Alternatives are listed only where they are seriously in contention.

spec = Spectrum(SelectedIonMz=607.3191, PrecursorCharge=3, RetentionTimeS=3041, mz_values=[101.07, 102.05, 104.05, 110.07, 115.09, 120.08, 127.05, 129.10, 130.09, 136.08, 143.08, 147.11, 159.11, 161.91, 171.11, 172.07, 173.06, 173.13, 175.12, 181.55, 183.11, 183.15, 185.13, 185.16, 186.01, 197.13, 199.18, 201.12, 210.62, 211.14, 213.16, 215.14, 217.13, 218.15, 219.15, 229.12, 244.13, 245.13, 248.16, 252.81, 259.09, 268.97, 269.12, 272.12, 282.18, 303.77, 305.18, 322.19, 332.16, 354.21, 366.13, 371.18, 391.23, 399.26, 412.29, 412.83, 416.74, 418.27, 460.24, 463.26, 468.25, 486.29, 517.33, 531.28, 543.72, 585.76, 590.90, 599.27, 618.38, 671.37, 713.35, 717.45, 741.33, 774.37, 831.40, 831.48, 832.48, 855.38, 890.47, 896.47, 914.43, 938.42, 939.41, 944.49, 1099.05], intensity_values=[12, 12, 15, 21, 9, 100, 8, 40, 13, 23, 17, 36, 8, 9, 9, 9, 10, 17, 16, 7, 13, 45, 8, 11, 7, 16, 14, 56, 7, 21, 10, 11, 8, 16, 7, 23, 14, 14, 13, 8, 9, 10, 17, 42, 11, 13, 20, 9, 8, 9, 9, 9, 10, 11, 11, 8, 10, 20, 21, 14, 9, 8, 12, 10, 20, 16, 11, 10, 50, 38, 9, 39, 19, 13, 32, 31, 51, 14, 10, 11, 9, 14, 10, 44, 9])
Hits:
* VPEQSAENTFVTVISAK 99%
Modifications: none
Elemental formula: C80H130N20O28
Mass error: -0.5 ppm
Cleavages seen: 10 of 16
Source protein: Protocadherin-like protein (LOC116305383, A0A6P8IZC5)
Annotated peaks: {"101.07": "immonium Q", "102.05": "immonium E", "120.08": "immonium F", "129.10": "y1-H2O+", "130.09": "y1-NH3+", "147.11": "y1+", "197.13": "b2+", "201.12": "y2-NH3+", "218.15": "y2+", "305.18": "y3+", "418.27": "y4+", "517.33": "y5+", "618.38": "y6+", "717.45": "y7+", "741.33": "b7+", "855.38": "b8+", "938.42": "b9-H2O+", "939.41": "b9-NH3+"}

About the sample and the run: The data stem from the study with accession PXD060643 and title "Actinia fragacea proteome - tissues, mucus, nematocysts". The sample under study is from Actinia fragacea. Experimental condition: extract: SDT buffer protein extract, trypsin digest. The sample was digested using trypsin. The instrument in this experiment was Q Exactive HF; ions were fragmented by HCD.